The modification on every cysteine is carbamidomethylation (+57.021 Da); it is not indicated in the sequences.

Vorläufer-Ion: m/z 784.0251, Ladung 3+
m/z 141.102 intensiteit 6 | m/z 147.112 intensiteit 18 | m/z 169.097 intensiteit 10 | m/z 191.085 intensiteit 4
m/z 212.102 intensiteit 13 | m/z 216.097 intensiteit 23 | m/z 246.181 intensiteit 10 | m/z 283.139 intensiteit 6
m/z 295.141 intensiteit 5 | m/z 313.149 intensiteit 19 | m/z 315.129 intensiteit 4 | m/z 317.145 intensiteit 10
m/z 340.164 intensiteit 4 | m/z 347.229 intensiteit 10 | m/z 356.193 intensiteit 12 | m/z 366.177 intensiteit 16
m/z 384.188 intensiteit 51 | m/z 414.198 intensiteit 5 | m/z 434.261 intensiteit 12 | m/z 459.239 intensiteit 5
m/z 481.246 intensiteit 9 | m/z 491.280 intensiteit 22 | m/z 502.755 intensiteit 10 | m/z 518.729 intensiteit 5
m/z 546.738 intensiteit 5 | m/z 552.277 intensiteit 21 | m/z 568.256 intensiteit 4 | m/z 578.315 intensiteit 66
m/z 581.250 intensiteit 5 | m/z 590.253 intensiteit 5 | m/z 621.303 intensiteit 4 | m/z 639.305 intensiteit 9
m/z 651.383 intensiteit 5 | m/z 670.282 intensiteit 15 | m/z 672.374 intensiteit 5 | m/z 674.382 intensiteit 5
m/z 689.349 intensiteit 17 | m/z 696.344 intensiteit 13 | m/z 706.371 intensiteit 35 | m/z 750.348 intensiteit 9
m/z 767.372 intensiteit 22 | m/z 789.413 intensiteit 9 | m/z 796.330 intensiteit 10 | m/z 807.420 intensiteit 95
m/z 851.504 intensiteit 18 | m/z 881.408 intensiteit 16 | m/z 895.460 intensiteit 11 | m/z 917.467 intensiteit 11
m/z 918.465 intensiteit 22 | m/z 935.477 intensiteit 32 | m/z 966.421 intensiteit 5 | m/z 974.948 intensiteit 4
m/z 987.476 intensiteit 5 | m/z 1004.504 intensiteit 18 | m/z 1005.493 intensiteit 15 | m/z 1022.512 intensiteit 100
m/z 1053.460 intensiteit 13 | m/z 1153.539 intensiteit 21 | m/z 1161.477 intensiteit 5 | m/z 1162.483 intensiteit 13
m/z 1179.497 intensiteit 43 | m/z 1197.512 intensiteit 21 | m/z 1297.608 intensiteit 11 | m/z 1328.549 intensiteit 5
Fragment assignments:
ion	m/z
y1	147.112
y2	246.181
y3	347.229
y4	434.261
y5	491.280
y6	578.315
y7	706.371
y8	807.420
y9	935.477
y10	1022.512
y11	1153.539
y13	1297.608
b2	169.097
b3	283.139
b4	384.188
b5	481.246
b6	552.277
b7	639.305
b9	767.372
b10	881.408
b12	1053.460
b14	1197.512
b15	1328.549
y7-NH3	689.349
y8-H2O	789.413
y9-H2O	917.467
y9-H2O++	459.239
y10-H2O	1004.504
y10-NH3	1005.493
y10-H2O++	502.755
y21-H2O++	974.948
b4-H2O	366.177
b7-H2O	621.303
b9-NH3	750.348
b14-H2O	1179.497
a2	141.102
a4	356.193
internal-PN	212.102
internal-NT	216.097
internal-PNT-H2O	295.141
internal-PNT	313.149
internal-SQT	317.145
Sequence: APNTPASGANGDGSMSQTQSGSTVK, confident
Precursor error: +1.4 ppm
Bonds covered: 20 of 24
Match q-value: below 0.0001

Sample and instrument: Sample details: organism: Bdellovibrio bacteriovorus; material: cells; extract: whole cell extract; method: Q Exactive, HCD, 120 min gradient. The proteins had been digested by trypsin. Fragmented using HCD.